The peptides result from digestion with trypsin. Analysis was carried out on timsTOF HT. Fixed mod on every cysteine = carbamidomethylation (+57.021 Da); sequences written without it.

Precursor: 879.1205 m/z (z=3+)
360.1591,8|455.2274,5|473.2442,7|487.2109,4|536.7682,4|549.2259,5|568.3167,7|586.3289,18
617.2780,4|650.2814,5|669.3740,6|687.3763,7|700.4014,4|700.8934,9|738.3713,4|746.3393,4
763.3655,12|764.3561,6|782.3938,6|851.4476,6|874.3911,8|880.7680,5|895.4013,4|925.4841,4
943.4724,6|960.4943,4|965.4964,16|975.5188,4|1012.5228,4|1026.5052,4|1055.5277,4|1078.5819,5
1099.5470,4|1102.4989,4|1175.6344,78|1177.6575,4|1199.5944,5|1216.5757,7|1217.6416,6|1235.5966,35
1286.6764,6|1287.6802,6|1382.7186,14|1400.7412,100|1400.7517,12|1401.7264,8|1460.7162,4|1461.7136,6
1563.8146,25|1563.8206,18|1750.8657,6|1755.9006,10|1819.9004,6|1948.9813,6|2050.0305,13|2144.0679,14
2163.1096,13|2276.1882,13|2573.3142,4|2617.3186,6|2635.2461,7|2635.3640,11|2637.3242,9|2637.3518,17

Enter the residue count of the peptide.
It contains 22 residues.

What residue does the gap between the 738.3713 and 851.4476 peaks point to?
The gap is 113.0763, which matches leucine or isoleucine (L/I), residue mass 113.0841.

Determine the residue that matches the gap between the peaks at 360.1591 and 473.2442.
The observed gap, 113.0851, agrees with the residue mass of leucine or isoleucine (L/I), 113.0841.

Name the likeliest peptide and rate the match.
EMVILTQEQYPQPINIEFLSDK (prob. 99%)

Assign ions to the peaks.
b3 360.1591; b4-H2O 455.2274; b4 473.2442; b5-H2O 568.3167; b5 586.3289; b6-H2O 669.3740; b6 687.3763; y6 738.3713; y7 851.4476; y8 965.4964; b9-NH3 1055.5277; y9 1078.5819; y10 1175.6344; b10 1235.5966; y11-NH3 1286.6764; y11-NH3 13C 1287.6802; y12-H2O 1382.7186; y12 1400.7412; b12 1460.7162; b12 13C 1461.7136; y13 1563.8146; y16 1948.9813; y17 2050.0305; y18 2163.1096; y19 2276.1882

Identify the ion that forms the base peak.
The identity of the m/z 1400.7412 peak is y12: the last 12 residues (PQPINIEFLSDK), charge 1+.

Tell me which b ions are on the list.
b3, b4, b5, b6, b10 and b12.